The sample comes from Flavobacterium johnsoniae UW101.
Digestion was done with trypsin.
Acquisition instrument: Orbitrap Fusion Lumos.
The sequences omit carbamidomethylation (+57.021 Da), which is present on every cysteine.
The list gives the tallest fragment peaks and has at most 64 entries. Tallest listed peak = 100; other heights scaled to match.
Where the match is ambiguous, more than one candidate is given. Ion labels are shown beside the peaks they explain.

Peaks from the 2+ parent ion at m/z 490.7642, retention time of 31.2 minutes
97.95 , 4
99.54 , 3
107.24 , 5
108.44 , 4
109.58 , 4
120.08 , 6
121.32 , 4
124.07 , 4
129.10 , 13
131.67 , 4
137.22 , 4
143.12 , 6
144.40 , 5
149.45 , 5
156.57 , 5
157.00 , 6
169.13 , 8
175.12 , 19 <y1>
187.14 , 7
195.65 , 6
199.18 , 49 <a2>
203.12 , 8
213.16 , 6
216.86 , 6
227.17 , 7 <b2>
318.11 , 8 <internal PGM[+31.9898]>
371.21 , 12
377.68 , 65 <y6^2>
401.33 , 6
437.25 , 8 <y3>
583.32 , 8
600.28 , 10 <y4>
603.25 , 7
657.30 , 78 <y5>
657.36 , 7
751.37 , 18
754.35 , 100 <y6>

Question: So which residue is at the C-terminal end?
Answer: Arginine, R.

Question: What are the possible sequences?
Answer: LLPGM[+31.9898]YVR (probable, 90%)

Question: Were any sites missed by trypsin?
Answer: Count: 0.

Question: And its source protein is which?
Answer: Efflux transporter, RND family, MFP subunit (Fjoh_4463, A5FBF0), residues 105 to 112.